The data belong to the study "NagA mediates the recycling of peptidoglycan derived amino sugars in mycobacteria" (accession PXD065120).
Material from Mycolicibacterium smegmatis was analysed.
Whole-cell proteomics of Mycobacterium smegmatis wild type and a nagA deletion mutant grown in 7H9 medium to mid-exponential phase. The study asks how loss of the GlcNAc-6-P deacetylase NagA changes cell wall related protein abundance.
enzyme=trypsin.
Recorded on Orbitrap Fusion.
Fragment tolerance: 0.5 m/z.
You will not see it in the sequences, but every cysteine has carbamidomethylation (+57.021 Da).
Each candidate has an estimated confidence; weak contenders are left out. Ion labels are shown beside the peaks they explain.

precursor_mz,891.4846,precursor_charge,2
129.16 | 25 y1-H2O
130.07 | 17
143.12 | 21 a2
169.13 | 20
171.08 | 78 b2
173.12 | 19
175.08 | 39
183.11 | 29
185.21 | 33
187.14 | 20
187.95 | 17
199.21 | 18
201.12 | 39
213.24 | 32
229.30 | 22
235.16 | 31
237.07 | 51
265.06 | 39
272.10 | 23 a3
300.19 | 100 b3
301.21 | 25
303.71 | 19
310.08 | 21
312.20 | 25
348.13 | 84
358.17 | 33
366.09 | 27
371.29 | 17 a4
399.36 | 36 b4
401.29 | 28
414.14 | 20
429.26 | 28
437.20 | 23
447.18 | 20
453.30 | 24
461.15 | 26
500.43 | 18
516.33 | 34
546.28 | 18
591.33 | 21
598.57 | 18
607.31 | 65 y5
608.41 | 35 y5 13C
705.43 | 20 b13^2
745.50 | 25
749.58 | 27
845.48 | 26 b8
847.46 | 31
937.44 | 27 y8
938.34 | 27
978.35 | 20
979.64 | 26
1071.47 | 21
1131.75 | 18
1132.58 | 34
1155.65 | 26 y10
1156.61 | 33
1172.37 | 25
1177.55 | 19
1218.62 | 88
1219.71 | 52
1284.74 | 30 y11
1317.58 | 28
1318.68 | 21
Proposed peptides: {"GLEVVEFACGIPHLLK": "99%"}
PTMs: only the fixed ones
Molecular formula: C82H132N20O22S
Precursor mass error: +0.0 ppm
Explained intensity: 27%
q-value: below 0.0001
Neutral mass: 1780.955 Da
Order not shown by the fragments: G1-L2, F7-A8, C9-I11, P12-H13, L14-K16